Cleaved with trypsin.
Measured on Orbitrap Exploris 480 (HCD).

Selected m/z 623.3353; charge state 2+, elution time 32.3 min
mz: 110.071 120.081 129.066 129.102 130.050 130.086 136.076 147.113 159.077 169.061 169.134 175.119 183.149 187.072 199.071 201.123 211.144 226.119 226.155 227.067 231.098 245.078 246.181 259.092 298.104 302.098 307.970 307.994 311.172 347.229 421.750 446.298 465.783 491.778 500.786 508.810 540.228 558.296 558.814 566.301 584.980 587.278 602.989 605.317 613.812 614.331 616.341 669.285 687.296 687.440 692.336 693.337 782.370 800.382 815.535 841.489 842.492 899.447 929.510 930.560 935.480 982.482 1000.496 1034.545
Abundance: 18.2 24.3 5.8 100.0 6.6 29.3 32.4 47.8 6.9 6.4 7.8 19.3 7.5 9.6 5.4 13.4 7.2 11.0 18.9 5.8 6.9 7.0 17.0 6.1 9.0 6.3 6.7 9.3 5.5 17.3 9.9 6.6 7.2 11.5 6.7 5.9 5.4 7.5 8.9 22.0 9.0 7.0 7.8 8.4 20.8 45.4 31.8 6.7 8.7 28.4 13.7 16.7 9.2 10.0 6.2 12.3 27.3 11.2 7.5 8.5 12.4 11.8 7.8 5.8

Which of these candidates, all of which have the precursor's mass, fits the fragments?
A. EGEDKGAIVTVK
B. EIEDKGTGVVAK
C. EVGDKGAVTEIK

The answer is A. Series b and y, matched ions: 14 for A, 2 for B and 2 for C.

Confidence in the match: high, 99%
Fragment annotation: 147.113 (y1) | 246.181 (y2) | 347.229 (y3) | 446.298 (y4) | 687.440 (y7) | 815.535 (y8) | 930.560 (y9) | 465.783 (y9++) | 558.814 (y11++) | 187.072 (b2) | 687.296 (b7) | 800.382 (b8) | 899.447 (b9) | 1000.496 (b10) | 129.102 (y1-H2O) | 130.086 (y1-NH3) | 169.061 (b2-H2O) | 298.104 (b3-H2O) | 669.285 (b7-H2O) | 782.370 (b8-H2O) | 982.482 (b10-H2O) | 159.077 (a2) | 614.331 (prec-H2O++) | 302.098 (internal GED)